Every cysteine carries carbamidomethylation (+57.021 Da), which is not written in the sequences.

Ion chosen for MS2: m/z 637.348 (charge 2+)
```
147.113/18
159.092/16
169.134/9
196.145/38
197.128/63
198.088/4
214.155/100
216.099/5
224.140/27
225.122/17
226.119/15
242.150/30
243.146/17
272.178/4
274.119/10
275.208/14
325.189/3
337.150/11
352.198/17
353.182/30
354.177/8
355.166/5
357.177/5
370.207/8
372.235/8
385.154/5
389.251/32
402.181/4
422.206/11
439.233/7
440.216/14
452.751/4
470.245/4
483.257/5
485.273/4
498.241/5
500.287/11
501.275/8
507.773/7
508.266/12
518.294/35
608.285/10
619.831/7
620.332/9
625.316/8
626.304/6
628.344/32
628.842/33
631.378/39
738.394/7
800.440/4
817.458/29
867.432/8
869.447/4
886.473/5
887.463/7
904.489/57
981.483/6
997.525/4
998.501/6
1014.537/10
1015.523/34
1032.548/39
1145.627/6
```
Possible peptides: {"QIQSWIENKK": 0.99}
Mods: none
Formula: C57H92N16O17
Monoisotopic mass: 1272.6826 Da
Ions assigned: 147.113 is y1, 159.092 is imm W, 198.088 is internal-QS-H2O, 214.155 is a2, 216.099 is internal-QS, 224.140 is b2-H2O, 225.122 is b2-NH3, 242.150 is b2, 243.146 is internal-NK, 274.119 is internal-SW, 275.208 is y2, 352.198 is b3-H2O, 353.182 is b3-NH3, 357.177 is internal-IEN, 370.207 is b3, 389.251 is y3, 402.181 is internal-QSW, 439.233 is b4-H2O, 440.216 is b4-NH3, 452.751 is y7++, 485.273 is internal-IENK, 500.287 is y4-H2O, 507.773 is y8-H2O++, 508.266 is y8-NH3++, 518.294 is y4, 625.316 is b5-H2O, 628.344 is parent-H2O++, 628.842 is parent-NH3++, 631.378 is y5, 738.394 is b6-H2O, 817.458 is y6, 867.432 is b7-H2O, 886.473 is y7-H2O, 887.463 is y7-NH3, 904.489 is y7, 981.483 is b8-H2O, 1014.537 is y8-H2O, 1015.523 is y8-NH3, 1032.548 is y8, 1145.627 is y9

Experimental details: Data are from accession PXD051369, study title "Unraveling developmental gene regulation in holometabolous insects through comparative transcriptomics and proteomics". Sample organism: Bombyx mori. Conditions of this sample: material: whole animal; time: egg, freshly laid (white); stage: egg. Proteolytic enzyme: trypsin. Acquisition: HCD on Orbitrap Exploris 480.